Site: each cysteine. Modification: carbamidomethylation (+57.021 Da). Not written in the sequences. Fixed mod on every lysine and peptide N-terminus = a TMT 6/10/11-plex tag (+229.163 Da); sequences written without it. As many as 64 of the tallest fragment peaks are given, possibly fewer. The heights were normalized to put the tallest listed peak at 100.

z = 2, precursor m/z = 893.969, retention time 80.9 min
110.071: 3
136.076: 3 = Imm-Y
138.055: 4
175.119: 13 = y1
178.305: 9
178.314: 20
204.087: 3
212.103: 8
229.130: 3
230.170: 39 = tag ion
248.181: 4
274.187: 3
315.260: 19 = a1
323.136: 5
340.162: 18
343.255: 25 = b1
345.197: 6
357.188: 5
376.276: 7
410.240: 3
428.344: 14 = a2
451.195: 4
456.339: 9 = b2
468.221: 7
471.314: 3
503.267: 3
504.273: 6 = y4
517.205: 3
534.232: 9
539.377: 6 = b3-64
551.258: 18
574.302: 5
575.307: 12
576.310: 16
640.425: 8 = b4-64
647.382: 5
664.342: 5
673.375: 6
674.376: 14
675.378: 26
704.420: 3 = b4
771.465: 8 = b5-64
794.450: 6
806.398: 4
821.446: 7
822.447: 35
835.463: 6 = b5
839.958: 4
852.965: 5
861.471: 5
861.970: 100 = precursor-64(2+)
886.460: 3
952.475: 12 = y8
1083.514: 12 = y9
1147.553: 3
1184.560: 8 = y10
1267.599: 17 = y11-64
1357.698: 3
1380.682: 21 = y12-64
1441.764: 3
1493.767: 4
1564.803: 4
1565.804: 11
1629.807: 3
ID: IIM(ox)TMPSYTSLER - 99%
Mods: oxidation on M3; Share of listed intensity explained: 49%; Bond coverage: 7 of 12; Measured neutral mass: 1785.923 Da; Stretches of unproven order: P6-T9, S10-E12

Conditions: The biological material was derived from Arabidopsis thaliana. Recorded for this sample: strain: Col-4; material: seedlings; genotype: wild type; medium: half-strength Murashige and Skoog, 1% sucrose, agar; fraction: 5. Digestion enzyme: trypsin. MS instrument: Orbitrap Fusion Lumos | fragmentation: HCD.